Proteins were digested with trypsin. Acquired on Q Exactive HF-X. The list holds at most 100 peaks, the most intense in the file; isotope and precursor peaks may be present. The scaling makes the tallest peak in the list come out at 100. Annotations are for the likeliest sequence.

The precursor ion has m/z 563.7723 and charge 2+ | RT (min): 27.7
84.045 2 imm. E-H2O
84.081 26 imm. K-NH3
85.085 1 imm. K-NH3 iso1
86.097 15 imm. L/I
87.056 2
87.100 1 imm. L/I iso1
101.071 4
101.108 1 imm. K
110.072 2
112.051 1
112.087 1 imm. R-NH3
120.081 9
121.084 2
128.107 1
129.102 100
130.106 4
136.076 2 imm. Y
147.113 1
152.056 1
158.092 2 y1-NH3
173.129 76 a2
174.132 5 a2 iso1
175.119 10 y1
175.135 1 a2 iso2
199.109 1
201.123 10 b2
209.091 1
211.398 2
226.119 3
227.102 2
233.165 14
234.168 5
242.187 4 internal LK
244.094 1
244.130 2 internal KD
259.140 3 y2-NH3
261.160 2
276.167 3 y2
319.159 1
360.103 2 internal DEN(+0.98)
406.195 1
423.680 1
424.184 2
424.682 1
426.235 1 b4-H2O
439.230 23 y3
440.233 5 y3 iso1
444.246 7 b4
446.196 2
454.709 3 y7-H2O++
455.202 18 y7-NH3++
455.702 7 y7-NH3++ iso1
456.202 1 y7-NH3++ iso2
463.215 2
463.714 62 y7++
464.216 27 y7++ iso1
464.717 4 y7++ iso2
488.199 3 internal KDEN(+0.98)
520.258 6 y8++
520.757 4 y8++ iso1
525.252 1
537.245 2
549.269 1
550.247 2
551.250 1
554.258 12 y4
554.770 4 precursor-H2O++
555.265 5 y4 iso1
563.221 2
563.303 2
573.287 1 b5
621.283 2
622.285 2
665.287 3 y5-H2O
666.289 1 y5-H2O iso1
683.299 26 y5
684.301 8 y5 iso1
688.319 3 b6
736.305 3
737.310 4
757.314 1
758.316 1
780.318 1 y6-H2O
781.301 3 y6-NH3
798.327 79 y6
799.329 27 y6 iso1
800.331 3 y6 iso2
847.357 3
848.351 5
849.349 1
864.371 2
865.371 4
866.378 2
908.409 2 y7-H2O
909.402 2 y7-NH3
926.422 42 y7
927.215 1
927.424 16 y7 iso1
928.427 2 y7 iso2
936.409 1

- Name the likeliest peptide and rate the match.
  {"SLKDEN(+0.98)YTR": 0.99}

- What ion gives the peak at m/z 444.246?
  The identity of the m/z 444.246 peak is b4: the first 4 residues (SLKD), charge 1+.